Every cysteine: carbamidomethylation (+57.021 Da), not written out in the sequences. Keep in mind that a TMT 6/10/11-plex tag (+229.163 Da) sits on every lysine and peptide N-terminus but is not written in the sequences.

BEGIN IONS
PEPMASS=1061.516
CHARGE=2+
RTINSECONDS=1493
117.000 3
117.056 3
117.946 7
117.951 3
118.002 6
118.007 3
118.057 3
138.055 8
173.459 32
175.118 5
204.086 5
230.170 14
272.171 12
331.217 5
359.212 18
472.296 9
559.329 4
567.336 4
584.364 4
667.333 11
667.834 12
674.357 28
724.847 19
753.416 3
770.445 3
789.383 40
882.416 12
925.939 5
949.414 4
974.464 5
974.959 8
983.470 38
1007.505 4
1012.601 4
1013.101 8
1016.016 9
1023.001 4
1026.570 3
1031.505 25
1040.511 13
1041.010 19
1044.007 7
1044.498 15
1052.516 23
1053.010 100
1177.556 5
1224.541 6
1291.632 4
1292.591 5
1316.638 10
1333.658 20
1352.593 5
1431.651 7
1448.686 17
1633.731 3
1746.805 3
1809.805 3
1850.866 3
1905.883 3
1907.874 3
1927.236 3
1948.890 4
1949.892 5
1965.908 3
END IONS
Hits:
1. ELSDDCFQQWGVRPR (99%)
Modified residues: only the fixed ones
Calculated monoisotopic mass: 2121.0265 Da
Share of listed intensity explained: 62%
Cleavages seen: 11 of 14
Stretches of unproven order: F7-Q8, G11-R13
Fragment ions: y1 at 175.118, y2 at 272.171, y5 at 584.364, y6 at 770.445, y10 at 1333.658, y10++ at 667.333, y11 at 1448.686, y11++ at 724.847, y14++ at 882.416, b1 at 359.212, b2 at 472.296, b3 at 559.329, b4 at 674.357, b5 at 789.383, b6 at 949.414, b8 at 1224.541, b9 at 1352.593, b13 at 1850.866, b13++ at 925.939, b14++ at 974.464, y5-NH3 at 567.336, y6-NH3 at 753.416, y10-NH3 at 1316.638, y11-NH3 at 1431.651, y13-NH3 at 1633.731, y14-NH3 at 1746.805, a1 at 331.217, parent-H2O++ at 1052.516, parent-NH3++ at 1053.010, tag ion at 230.170, y10++ M+1 at 667.834, b14++ M+1 at 974.959

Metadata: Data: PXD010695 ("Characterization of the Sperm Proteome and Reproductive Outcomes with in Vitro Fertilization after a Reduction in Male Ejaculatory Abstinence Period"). The sample originates from Homo sapiens. Experimental condition: material: sperm from semen; clinical group: normal. Digestion: trypsin. Instrument: Orbitrap Fusion, HCD.